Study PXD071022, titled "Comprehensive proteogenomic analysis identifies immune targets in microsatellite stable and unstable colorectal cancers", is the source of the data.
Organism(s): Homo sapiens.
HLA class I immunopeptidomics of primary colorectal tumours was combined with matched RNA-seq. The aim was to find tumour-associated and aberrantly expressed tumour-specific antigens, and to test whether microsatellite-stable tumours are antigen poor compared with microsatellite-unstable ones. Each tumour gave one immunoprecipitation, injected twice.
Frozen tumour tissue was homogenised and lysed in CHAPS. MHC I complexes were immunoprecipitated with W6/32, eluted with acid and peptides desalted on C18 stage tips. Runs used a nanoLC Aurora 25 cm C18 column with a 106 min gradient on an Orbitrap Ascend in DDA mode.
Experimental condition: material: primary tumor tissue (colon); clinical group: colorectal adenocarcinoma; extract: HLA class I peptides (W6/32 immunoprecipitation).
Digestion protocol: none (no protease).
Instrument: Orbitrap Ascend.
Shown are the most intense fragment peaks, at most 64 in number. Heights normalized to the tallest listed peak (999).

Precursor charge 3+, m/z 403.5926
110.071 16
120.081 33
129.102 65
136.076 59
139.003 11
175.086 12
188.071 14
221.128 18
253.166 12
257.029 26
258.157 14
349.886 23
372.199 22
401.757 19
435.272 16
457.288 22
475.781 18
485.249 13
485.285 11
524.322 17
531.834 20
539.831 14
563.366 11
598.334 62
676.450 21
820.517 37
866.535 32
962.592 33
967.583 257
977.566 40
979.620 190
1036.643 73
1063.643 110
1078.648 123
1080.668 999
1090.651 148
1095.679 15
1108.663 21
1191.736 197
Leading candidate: KTFRIKRFL [fair]; alternatively KTFRKLRLF [speculative]
The fragments do not clearly separate these candidates.
Observed mass: 1207.756 Da
Explained peaks under the best match:
imm(F)	120.081
b(4)-H2O++	258.157
y(3)	435.272
b(7)-NH3++	457.288
y(8)-H2O++	531.834
y(4)	563.366
y(5)	676.450
y(7)-NH3	962.592
y(7)	979.620
y(8)-NH3	1063.643
y(8)	1080.668
Apparently also in the isolation window: TRNLKLRFY (3+, m/z 404.24): b(3) 372.199, y(3) 485.249, b(4) 485.285, y(4) 598.334